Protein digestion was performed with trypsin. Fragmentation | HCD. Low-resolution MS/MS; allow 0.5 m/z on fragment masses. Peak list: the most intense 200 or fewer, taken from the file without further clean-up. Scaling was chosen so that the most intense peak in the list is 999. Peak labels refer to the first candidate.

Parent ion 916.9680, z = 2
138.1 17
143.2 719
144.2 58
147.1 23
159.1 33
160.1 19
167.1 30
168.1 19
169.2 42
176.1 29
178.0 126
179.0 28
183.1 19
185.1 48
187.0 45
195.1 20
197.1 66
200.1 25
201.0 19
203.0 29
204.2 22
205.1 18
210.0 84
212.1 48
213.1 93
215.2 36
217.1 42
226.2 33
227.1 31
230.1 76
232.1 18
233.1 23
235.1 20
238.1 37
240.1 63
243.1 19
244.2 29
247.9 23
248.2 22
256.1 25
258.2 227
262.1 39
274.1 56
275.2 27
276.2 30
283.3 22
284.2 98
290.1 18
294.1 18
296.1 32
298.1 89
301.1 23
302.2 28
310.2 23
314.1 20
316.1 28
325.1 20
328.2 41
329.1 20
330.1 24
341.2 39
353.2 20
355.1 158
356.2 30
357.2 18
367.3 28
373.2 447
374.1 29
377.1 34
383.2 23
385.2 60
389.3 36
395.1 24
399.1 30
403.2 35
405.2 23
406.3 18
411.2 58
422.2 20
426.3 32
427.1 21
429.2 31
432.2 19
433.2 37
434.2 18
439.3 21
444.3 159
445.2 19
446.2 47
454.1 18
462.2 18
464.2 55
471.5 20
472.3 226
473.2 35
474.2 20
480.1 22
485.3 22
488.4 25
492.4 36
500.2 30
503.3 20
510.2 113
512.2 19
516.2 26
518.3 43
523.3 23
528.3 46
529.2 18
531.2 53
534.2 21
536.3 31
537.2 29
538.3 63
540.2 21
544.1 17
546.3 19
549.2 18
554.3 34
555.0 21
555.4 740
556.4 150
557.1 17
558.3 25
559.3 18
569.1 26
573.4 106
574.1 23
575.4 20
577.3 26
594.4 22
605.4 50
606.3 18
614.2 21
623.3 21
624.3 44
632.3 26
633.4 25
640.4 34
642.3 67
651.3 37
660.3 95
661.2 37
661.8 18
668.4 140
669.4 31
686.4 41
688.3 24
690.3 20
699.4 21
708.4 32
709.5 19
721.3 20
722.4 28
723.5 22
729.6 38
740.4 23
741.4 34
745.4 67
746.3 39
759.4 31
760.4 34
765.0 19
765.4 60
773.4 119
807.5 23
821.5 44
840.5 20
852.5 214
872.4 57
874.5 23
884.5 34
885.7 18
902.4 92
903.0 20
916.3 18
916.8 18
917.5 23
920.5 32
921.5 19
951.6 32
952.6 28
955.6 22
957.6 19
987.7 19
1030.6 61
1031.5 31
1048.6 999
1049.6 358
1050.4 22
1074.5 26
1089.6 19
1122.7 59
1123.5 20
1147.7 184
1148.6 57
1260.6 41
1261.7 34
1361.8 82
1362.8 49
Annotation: 147.1: y1, 276.2: y2, 389.3: y3, 518.3: y4, 605.4: y5, 765.4: y6, 852.5: y7, 951.6: y8, 1048.6: y9, 1147.7: y10, 1361.8: y12, 258.2: b2, 373.2: b3, 472.3: b4, 573.4: b5, 686.4: b6, 1030.6: y9-H2O, 355.1: b3-H2O, 555.4: b5-H2O, 668.4: b6-H2O, 143.2: a1, 444.3: a4, 356.2: b3-H2O iso1, 374.1: b3 iso1, 473.2: b4 iso1, 556.4: b5-H2O iso1, 606.3: y5 iso1, 669.4: b6-H2O iso1, 1049.6: y9 iso1, 1148.6: y10 iso1, 1362.8: y12 iso1
Suggested sequence: (cam)-LSDVTLVPVSC(cam)SELEK
Reliability: 0.75